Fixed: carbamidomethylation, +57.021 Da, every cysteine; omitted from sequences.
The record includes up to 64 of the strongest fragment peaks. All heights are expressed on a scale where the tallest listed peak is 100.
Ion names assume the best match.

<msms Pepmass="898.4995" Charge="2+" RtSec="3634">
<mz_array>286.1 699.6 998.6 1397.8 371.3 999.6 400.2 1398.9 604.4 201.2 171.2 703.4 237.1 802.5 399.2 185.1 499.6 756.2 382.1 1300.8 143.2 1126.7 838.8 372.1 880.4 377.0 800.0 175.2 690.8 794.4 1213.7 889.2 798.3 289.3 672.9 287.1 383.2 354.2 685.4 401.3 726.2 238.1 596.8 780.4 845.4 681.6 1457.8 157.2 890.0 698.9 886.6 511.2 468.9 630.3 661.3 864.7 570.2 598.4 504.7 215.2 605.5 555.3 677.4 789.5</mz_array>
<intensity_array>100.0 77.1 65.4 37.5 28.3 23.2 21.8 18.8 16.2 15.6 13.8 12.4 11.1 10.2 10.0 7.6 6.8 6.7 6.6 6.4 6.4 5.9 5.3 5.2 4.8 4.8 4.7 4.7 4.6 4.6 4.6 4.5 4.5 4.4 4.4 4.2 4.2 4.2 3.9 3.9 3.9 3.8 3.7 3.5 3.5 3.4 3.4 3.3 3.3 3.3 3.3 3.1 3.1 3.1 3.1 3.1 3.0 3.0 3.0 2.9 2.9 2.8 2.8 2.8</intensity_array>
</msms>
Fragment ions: y1 +R 175.2 | y5 604.4 | y6 +V 703.4 | y7 +V 802.5 | y9 +PV 998.6 | y10 +Q 1126.7 | y11 +S 1213.7 | y12 +S 1300.8 | y13 +P 1397.8 | y13²⁺ 699.6 | b2 +AV 171.2 | b3 +D 286.1 | b4 +I 399.2 | b8 798.3 | y1-H2O 157.2 | y6-H2O 685.4 | b8-H2O 780.4 | a2 143.2 | a6 555.3 | a4 or y3-H2O 371.3 | y5 13C 605.5 | y9 13C 999.6 | y13 13C 1398.9
What it could be:
1. AVDIPSSQPVVVSQTIR 0.99
Formula: C78H134N22O26; Theoretical neutral mass: 1794.9840 Da; Precursor mass error: +0.3 ppm; Observed mass: 1794.984 Da; Stretches of unproven order: A1-V2, P9-V10, S13-I16

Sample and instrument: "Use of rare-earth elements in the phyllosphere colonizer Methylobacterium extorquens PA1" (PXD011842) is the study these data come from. Sample: Methylorubrum extorquens PA1. Conditions of this sample: strain: PA1; material: bacterial cells; setting: in planta (Arabidopsis thaliana phyllosphere). The proteins had been digested by trypsin. Spectra were recorded on Orbitrap Fusion using HCD fragmentation. MS2 resolution: low (0.5 m/z tolerance).